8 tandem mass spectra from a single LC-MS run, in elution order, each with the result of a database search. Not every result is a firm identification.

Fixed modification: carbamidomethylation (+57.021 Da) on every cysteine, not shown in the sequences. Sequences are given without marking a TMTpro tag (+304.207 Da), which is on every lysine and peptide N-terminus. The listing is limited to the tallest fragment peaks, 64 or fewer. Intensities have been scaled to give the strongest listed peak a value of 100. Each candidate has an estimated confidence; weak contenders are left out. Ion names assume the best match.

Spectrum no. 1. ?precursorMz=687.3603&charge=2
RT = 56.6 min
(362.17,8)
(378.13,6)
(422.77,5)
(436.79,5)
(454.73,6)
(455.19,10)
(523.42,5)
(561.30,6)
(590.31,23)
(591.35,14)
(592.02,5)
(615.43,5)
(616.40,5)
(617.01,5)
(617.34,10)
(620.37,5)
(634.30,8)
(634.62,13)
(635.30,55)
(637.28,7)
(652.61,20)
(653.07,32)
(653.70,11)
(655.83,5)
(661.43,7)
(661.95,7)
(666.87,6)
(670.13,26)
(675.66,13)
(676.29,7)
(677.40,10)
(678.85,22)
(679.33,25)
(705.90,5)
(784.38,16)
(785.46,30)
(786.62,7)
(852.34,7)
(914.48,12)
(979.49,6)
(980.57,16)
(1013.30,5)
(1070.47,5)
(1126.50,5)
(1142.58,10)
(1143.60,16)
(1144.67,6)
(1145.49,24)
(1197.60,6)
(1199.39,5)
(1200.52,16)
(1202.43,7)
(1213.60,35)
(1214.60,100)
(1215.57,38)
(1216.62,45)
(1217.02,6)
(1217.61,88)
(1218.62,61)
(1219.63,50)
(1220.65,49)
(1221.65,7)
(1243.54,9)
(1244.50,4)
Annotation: {"y_5": 523.42, "y_6": 637.28, "y_7": 784.38, "b_1": 362.17, "b_3": 590.31, "b_7": 979.49, "b_8": 1142.58, "y_3-NH3": 378.13, "y_6-NH3": 620.37}
Possible identities:
- GVEFNGAYGR 0.90
Explained intensity: 8%

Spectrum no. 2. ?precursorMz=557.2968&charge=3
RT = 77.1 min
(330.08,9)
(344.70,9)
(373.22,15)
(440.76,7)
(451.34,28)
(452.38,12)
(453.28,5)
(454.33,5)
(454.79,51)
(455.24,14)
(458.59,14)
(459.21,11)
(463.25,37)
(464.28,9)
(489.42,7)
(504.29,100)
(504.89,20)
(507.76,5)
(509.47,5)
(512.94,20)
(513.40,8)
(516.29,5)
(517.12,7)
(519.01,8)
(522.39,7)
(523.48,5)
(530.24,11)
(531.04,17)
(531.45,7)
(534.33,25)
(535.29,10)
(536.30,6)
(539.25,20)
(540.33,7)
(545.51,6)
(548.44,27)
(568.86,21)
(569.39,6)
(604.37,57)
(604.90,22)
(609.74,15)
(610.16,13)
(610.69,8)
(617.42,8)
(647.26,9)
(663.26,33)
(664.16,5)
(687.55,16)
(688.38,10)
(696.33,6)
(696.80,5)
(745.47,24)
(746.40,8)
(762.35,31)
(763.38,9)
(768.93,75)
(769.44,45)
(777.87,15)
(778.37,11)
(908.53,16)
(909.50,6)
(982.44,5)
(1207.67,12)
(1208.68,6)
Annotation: {"y_4": 463.25, "y_5": 534.33, "y_6": 663.26, "y_7": 762.35, "y_9": 982.44, "b_2": 489.42, "b_4": 617.42, "b_6": 745.47, "b_7": 908.53, "b_7 2+": 454.79, "b_8 2+": 504.29, "b_9 2+": 568.86, "b_10": 1207.67, "b_10 2+": 604.37, "b_12 2+": 696.33, "b_13 2+": 777.87, "y_5-H2O": 516.29, "b_12-H2O 2+": 687.55, "b_13-H2O 2+": 768.93, "y_4 iso1": 464.28, "y_5 iso1": 535.29, "y_6 iso1": 664.16, "b_6 iso1": 746.40, "y_7 iso1": 763.38, "b_7 iso1": 909.50, "b_10 iso1": 1208.68}
Possible identities:
- ALAGAGYVEAPSYP 0.99
Explained intensity: 56%

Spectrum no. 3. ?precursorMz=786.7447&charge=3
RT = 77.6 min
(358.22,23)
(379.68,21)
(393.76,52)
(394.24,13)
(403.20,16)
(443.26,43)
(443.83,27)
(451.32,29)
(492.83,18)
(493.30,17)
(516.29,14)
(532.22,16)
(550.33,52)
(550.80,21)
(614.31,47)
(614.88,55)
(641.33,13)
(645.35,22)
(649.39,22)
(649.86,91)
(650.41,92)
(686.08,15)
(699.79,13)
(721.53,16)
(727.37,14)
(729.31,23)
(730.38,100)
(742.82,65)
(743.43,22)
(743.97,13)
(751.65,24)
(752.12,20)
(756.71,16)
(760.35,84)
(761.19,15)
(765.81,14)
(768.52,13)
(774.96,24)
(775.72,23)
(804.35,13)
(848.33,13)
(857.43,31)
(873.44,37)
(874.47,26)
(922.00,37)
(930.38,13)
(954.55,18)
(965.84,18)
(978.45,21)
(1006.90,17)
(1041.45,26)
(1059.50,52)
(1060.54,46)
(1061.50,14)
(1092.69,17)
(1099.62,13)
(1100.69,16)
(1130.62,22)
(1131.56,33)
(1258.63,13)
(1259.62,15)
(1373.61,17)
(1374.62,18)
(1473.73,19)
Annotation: {"y_4": 403.20, "y_5": 516.29, "y_6": 645.35, "y_7": 760.35, "y_8": 873.44, "y_9": 1059.50, "y_10": 1130.62, "y_11": 1258.63, "y_12": 1373.61, "b_4": 649.39, "b_5 2+": 393.76, "b_6 2+": 443.26, "b_7 2+": 492.83, "b_8": 1099.62, "b_8 2+": 550.33, "b_9 2+": 614.31, "b_10 2+": 649.86, "b_11 2+": 742.82, "b_13 2+": 857.43, "b_15 2+": 978.45, "b_16 2+": 1006.90, "b_5-H2O": 768.52, "y_7 iso1": 761.19, "y_8 iso1": 874.47, "y_12 iso1": 1374.62}
Possible identities:
- SISGHVVDQAWIDELGNGR picked at isotope +1 0.85
- SISGHVVDQ[+0.9840]AWIDELGNGR 0.15
Explained intensity: 46%

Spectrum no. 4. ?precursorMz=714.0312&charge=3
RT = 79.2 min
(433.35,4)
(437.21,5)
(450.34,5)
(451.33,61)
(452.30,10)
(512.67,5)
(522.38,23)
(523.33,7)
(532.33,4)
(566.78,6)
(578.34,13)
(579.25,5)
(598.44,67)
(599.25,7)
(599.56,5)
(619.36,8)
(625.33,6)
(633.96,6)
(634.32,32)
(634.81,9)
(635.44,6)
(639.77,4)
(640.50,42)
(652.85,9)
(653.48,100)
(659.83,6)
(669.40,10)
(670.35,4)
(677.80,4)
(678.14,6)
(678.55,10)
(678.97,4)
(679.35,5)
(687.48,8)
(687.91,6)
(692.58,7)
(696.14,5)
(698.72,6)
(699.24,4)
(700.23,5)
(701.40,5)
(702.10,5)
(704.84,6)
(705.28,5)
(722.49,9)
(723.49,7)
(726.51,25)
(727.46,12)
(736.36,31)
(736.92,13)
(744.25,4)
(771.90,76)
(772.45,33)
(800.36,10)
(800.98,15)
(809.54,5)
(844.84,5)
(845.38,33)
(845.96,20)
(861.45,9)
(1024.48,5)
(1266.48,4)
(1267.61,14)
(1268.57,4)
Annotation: {"y_1": 451.33, "y_2": 598.44, "y_3": 669.40, "y_4": 726.51, "y_9 2+": 640.50, "b_3": 578.34, "b_6": 861.45, "b_7": 1024.48, "b_10": 1267.61, "b_10 2+": 634.32, "b_12 2+": 736.36, "b_13 2+": 771.90, "b_14 2+": 845.38, "y_1-H2O": 433.35, "b_8-H2O 2+": 532.33, "b_10-H2O 2+": 625.33, "y_1 iso1": 452.30, "b_3 iso1": 579.25, "y_2 iso1": 599.25, "y_3 iso1": 670.35, "y_4 iso1": 727.46, "b_10 iso1": 1268.57}
Possible identities:
- GTDPN[+0.9840]AYGDAFGAFK 0.90
Explained intensity: 53%

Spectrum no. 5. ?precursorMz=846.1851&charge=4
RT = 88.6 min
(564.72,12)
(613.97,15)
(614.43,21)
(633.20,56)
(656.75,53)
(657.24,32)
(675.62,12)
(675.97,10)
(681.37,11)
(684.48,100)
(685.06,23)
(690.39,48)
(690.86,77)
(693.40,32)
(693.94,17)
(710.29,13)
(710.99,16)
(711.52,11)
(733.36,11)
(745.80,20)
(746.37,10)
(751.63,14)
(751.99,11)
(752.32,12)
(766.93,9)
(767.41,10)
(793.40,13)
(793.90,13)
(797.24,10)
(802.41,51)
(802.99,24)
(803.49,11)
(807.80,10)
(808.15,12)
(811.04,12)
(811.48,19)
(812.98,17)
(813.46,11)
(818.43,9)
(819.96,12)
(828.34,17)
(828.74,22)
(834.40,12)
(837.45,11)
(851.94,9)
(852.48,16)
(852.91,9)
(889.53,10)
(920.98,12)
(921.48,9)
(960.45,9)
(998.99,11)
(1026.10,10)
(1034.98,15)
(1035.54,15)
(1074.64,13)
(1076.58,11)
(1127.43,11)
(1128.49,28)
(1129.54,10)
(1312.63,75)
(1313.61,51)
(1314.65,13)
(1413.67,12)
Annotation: {"y_9": 960.45, "y_11": 1128.49, "y_13": 1312.63, "y_14": 1413.67, "y_18 2+": 889.53, "y_24 3+": 812.98, "b_9 2+": 693.40, "b_10 2+": 766.93, "b_11 2+": 802.41, "b_12 2+": 851.94, "b_14 3+": 633.20, "b_16 2+": 1034.98, "b_16 3+": 690.39, "b_18 2+": 1127.43, "y_8-NH3": 828.34, "b_15 3+ or y_13 2+": 656.75, "y_11 iso1": 1129.54, "y_13 iso1": 1313.61}
Possible identities:
- REPEELIVDFAVHGATPSPADGPATSWAR picked at isotope +1 0.90
Explained intensity: 40%

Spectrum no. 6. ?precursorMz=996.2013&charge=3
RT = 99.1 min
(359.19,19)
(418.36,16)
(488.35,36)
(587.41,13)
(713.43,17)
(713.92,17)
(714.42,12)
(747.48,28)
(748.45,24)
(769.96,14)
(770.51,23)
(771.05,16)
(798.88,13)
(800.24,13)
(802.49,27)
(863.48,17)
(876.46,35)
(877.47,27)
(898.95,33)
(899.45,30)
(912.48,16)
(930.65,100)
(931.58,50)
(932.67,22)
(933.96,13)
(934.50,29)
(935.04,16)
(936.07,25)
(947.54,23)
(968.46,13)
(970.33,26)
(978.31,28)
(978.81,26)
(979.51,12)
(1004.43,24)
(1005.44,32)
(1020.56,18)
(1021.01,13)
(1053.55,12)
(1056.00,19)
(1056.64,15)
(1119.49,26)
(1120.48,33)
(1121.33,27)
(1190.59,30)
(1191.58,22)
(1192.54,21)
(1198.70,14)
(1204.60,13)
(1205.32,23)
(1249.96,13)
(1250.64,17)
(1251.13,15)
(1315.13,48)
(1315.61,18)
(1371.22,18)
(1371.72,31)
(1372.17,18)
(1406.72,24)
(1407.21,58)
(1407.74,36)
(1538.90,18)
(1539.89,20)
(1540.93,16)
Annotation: {"y_3": 359.19, "y_4": 488.35, "y_5": 587.41, "y_6": 747.48, "y_7": 876.46, "y_8": 947.54, "y_9": 1004.43, "y_10": 1119.49, "y_11": 1190.59, "b_1": 418.36, "b_5": 802.49, "b_9": 1198.70, "b_12": 1539.89, "b_13 2+": 798.88, "b_14 2+": 863.48, "b_15 2+": 898.95, "b_16 2+": 934.50, "b_18 2+": 1020.56, "b_19 2+": 1056.00, "b_20 2+": 1120.48, "b_22 2+": 1250.64, "b_23 2+": 1315.13, "b_24 2+": 1371.22, "b_25 2+": 1407.21, "y_11 iso1": 1191.58, "b_12 iso1": 1540.93}
Possible identities:
- LILSAQ[+0.9840]PGIEVIGEAADGAECVELAR 0.90
Explained intensity: 43%

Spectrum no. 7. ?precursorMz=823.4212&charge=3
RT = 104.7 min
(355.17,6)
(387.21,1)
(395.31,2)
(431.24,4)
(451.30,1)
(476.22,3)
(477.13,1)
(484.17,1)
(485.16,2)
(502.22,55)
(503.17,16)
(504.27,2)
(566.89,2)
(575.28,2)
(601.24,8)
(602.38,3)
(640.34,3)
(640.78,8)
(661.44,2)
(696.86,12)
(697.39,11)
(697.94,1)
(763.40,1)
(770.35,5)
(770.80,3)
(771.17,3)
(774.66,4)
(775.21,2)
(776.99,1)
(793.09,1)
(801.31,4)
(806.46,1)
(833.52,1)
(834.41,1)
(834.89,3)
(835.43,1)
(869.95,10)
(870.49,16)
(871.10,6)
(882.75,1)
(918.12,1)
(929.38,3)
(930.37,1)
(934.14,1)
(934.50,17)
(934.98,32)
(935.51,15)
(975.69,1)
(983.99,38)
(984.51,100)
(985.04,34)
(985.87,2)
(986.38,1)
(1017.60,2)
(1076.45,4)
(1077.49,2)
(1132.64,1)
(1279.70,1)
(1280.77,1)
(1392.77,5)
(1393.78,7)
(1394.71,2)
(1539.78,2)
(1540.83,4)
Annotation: {"y_4": 502.22, "y_5": 601.24, "y_7": 801.31, "y_8": 929.38, "y_9": 1076.45, "b_7": 1017.60, "b_9": 1279.70, "b_9 2+": 640.78, "b_10": 1392.77, "b_10 2+": 696.86, "b_11": 1539.78, "b_11 2+": 770.35, "b_12 2+": 834.89, "b_13 2+": 869.95, "b_14 2+": 934.98, "b_15 2+": 984.51, "y_4-NH3": 485.16, "y_4 iso1": 503.17, "y_5 iso1": 602.38, "y_8 iso1": 930.37, "y_9 iso1": 1077.49, "b_9 iso1": 1280.77}
Possible identities:
- AVSLNVEDFIFQAEVPQEE 0.90
Explained intensity: 56%

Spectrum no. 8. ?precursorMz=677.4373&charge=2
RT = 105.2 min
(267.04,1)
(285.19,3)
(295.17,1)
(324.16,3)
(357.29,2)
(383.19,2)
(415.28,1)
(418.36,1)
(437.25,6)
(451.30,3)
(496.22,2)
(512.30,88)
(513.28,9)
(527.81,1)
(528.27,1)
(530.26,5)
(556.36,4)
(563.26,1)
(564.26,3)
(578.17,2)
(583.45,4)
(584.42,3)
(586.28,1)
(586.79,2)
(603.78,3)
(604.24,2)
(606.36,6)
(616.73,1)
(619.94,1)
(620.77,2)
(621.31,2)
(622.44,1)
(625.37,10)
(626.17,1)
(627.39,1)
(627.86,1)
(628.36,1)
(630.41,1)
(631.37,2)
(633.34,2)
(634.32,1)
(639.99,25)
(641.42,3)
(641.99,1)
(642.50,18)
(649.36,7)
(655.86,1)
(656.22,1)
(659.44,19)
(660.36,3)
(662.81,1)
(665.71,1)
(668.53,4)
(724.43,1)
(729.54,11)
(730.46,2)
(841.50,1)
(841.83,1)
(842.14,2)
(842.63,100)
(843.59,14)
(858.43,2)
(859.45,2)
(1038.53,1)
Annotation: {"y_5": 512.30, "y_6": 625.37, "b_4": 729.54, "b_5": 842.63, "precursor-H2O 2+": 668.53, "y_5 iso1": 513.28, "b_4 iso1": 730.46, "b_5 iso1": 843.59}
Possible identities:
- VLIVIPPELG 0.70
- none of these 0.30

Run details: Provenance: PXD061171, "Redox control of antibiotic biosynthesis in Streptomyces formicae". The sample derives from Streptomyces formicae. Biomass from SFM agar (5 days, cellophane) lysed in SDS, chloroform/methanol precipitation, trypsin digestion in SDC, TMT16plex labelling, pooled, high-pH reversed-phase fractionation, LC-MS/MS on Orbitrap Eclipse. Sample conditions: material: whole-cell biomass; medium: SFM agar; time: 5 days growth. Proteins were digested with trypsin. Instrument: Orbitrap Eclipse; fragmentation: CID. MS2 resolution: low (0.5 m/z tolerance).